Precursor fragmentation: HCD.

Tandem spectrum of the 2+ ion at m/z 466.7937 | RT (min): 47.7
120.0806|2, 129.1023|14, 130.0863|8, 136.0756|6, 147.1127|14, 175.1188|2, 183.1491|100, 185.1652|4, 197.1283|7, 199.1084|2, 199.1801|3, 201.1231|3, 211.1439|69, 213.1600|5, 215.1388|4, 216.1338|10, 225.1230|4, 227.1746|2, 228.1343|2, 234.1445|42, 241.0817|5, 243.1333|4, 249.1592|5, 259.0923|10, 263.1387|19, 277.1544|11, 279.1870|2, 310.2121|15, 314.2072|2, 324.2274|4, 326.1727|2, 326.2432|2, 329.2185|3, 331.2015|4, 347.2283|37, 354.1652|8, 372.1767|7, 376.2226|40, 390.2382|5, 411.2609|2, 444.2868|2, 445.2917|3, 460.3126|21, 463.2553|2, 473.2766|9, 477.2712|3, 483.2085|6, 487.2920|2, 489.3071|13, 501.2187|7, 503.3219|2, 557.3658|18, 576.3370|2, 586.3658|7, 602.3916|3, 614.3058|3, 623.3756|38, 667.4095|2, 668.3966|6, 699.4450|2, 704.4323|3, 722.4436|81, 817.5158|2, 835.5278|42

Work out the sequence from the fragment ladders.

For precursor m/z 466.7937 and charge 2+: neutral mass 931.573 Da.

Take water plus a proton (19.018) as the start and read the y series from the C-terminus:
y1 147.1127: +128.0949 = K
y2 234.1445: +87.0318 = S
y3 347.2283: +113.0838 = L/I
y4 460.3126: +113.0843 = L/I
y5 623.3756: +163.0630 = Y
y6 722.4436: +99.0680 = V
y7 835.5278: +113.0842 = L/I
From the last y ion to the whole peptide (MH+): 97.05 = P

b series, read from the N-terminus, starting from a proton (1.007):
b2 211.1439: +210.1366 = a gap that fits L/I + P (order open)
b3 310.2121: +99.0682 = V
b4 473.2766: +163.0645 = Y
b6 699.4450: +226.1684 = possibly L/I + L/I
Step from the last b ion to MH+ less water: 215.12 = a gap that fits K + S (order open)

For the matched peptide, PLVYLLSK, the calculated mass is 931.574 Da. The masses do not tell L from I, so that choice is not read from the ladders.

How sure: firm, 99%
Marked peaks: 129.1023 [y1-18], 130.0863 [y1-17], 136.0756 [imm(Y)], 147.1127 [y1], 183.1491 [a2], 185.1652 [int LV-28], 199.1801 [int LL-28], 201.1231 [int LS], 211.1439 [b2], 213.1600 [int LV], 216.1338 [y2-18], 227.1746 [int LL], 234.1445 [y2], 249.1592 [int YL-28], 263.1387 [int VY], 277.1544 [int YL], 310.2121 [b3], 314.2072 [int LLS], 329.2185 [y3-18], 347.2283 [y3], 376.2226 [int LVY], 390.2382 [int YLL], 460.3126 [y4], 473.2766 [b4], 477.2712 [int YLLS], 489.3071 [int LVYL], 623.3756 [y5], 699.4450 [b6], 704.4323 [y6-18], 722.4436 [y6], 817.5158 [y7-18], 835.5278 [y7]